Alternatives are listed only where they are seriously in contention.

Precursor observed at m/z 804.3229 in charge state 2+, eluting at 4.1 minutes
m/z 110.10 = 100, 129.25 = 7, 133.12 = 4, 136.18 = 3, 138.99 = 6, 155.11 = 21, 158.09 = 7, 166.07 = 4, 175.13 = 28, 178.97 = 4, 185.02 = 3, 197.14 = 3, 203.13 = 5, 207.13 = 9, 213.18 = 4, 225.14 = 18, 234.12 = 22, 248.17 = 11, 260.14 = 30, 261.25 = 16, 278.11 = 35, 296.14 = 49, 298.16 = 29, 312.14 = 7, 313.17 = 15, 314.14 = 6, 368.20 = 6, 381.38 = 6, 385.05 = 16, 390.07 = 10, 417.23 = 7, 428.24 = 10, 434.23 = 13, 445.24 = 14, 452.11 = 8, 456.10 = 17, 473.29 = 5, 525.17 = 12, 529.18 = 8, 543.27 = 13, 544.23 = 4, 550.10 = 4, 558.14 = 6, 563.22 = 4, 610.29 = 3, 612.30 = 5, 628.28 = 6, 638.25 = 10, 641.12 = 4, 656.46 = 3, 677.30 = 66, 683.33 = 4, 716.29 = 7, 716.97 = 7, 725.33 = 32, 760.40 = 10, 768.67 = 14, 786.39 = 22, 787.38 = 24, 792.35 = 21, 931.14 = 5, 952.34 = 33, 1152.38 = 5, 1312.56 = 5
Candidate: ASHC(cam)SIC(cam)DNC(cam)VER
Match probability: 50%
Could also be: ASHC(cam)SLC(cam)DNC(cam)VER, 50%
Measured neutral mass: 1606.631 Da
Assignments (first sequence): 110.10 = immonium H, 158.09 = y1-NH3, 175.13 = y1, 278.11 = b3-H2O, 296.14 = b3, 428.24 = a4, 456.10 = b4, 525.17 = b5-H2O, 543.27 = b5, 544.23 = b5 M+1, 563.22 = y4, 628.28 = a6, 638.25 = b6-H2O, 677.30 = y5, 716.29 = y11-H2O^2, 725.33 = y11^2, 768.67 = y12^2, 792.35 = y6, 952.34 = y7, 1152.38 = y9, 1312.56 = y10

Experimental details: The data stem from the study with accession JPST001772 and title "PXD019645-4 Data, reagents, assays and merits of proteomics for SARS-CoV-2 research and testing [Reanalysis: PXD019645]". Protein cleavage by trypsin. Acquisition was done on Orbitrap Fusion Lumos. Fragments were measured at unit resolution, so match them within 0.5 m/z.